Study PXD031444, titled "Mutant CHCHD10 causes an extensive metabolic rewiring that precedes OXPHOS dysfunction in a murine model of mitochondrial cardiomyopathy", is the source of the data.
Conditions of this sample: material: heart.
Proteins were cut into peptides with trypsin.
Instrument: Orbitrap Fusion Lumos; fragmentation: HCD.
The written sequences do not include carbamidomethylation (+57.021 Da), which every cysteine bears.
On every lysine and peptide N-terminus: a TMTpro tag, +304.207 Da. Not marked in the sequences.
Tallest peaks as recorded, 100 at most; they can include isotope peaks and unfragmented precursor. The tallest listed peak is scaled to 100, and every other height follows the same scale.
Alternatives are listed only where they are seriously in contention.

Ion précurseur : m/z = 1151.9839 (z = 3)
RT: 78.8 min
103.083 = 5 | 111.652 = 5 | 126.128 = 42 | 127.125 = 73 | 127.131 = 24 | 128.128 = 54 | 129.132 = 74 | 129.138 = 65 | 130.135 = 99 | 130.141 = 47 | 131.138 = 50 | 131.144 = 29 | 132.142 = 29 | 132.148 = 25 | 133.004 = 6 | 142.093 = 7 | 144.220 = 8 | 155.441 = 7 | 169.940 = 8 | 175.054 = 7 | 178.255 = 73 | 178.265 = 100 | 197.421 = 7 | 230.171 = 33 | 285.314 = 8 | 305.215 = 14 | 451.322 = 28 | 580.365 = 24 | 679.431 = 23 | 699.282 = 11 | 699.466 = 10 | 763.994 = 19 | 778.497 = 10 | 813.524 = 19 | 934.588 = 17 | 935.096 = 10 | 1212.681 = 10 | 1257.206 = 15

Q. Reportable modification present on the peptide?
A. No, there is none to report.

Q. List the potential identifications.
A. KKVEEVLEEEEEEYVVEK
How sure: near certain, 99%
Other contenders: none

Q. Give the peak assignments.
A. 126.128 = reporter ion | 127.125 = reporter ion | 127.131 = reporter ion | 128.128 = reporter ion | 129.132 = reporter ion | 129.138 = reporter ion | 130.135 = reporter ion | 130.141 = reporter ion | 131.138 = reporter ion | 131.144 = reporter ion | 132.142 = reporter ion | 132.148 = reporter ion | 305.215 = cleaved tag | 451.322 = y1 | 580.365 = y2 | 679.431 = y3 | 699.466 = b4²⁺ | 763.994 = b5²⁺ | 778.497 = y4 | 813.524 = b6²⁺ | 934.588 = b8²⁺ | 935.096 = b8²⁺ isotope | 1257.206 = b13²⁺

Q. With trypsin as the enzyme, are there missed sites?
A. The peptide has 2, after K1 and K2.